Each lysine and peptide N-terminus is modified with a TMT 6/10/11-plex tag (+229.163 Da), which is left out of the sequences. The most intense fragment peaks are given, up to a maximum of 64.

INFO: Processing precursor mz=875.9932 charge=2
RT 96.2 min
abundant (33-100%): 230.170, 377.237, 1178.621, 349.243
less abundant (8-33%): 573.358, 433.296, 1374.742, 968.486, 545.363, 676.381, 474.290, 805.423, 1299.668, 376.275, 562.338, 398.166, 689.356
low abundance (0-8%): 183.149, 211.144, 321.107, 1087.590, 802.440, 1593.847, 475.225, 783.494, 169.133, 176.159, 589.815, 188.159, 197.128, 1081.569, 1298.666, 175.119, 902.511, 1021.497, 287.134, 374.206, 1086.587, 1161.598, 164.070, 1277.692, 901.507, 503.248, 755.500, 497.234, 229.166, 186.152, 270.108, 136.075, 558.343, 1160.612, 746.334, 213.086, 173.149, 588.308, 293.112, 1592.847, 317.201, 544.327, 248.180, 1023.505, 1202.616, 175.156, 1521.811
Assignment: FPVPLYENEGK (firm)
Modified residues: only the fixed ones | Elemental formula: C77[13C]8H129N15[15N]2O22 | Monoisotopic mass: 1749.9707 Da | Matched intensity: 77% | Cleavages seen: 10 of 10 | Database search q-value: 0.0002 | Protein's organism: Drosophila melanogaster | Precursor neutral mass: 1749.972 Da | Order not shown by the fragments: none
Peak annotations:
  136.075 immonium Y
  169.133 PV-CO internal
  183.149 PL-CO internal
  197.128 PV internal
  211.144 PL internal
  230.170 intact tag
  293.112 YE internal
  349.243 a1
  374.206 PLY internal
  376.275 y1
  377.237 b1
  433.296 y2
  474.290 b2
  503.248 PLYE internal
  544.327 y3-H2O
  545.363 a3
  562.338 y3
  573.358 b3
  589.815 y8(2+)
  676.381 y4
  746.334 PLYENE internal
  755.500 a5
  783.494 b5
  805.423 y5
  968.486 y6
  1081.569 y7
  1160.612 y8-H2O
  1161.598 y8-NH3
  1178.621 y8
  1277.692 y9
  1374.742 y10

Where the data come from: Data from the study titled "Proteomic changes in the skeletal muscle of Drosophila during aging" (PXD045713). Species: Drosophila melanogaster. Recorded for this sample: run type: fraction series; strain: w1118; material: thorax (skeletal muscle), male; mixed conditions: age 1 week and 8 weeks; fraction: 2. Digestion enzyme: trypsin. Instrument and fragmentation method: Orbitrap Fusion, HCD.